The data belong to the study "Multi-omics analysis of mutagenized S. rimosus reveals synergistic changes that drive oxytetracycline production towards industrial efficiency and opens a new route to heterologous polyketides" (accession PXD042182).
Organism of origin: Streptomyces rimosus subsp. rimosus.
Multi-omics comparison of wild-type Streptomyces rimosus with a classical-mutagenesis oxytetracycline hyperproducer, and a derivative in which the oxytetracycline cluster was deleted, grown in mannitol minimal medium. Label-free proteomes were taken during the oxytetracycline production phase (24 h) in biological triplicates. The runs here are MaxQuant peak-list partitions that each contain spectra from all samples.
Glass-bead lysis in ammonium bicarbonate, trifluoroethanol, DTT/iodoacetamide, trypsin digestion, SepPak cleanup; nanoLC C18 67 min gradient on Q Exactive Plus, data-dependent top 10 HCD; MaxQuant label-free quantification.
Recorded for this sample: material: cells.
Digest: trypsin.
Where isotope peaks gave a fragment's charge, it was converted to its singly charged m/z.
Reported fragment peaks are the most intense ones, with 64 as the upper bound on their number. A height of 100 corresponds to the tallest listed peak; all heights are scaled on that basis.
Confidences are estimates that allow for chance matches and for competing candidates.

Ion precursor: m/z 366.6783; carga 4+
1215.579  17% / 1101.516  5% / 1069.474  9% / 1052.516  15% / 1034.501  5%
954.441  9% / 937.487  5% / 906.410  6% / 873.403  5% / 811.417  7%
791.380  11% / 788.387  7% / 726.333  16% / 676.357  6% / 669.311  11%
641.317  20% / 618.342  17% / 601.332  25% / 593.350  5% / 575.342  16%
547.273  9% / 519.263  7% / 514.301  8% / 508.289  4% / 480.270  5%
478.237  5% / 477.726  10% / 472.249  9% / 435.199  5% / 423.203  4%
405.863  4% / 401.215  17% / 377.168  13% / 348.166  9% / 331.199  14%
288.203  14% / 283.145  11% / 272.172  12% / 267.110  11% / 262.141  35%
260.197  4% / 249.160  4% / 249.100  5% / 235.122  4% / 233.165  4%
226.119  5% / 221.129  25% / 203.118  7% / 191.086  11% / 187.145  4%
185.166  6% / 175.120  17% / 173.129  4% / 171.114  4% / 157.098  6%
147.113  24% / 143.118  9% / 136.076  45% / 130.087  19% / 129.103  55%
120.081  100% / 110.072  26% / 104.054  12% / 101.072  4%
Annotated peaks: y(1) +K (147.11) | y(2) +D (262.14) | y(3) +D (377.17) | y(5) +GI (547.27) | y(8) +RPH (937.49) | y(9) +D (1052.52) | y(10) +Y (1215.58) | y(10)^3 (405.86) | y(1)-18 (129.10) | y(1)-17 (130.09) | y(9)-18 (1034.50) | a(2) (221.13) | int GI-28 (143.12) | int GI (171.11) | int PH (235.12) | int HGID (423.20) | int YDR (435.20) | imm H (110.07) | imm F (120.08) | imm Y (136.08)
First choice: TFYDRPHGIDDK
Conf.: high, 99%
Mods: none
Backbone bonds with an ion: 7 of 11
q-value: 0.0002
Protein match: YbjN domain-containing protein (SRIMR7_20745, A0ABY3Z388)
Stretches of unproven order: T1-F2, R5-H7, G8-I9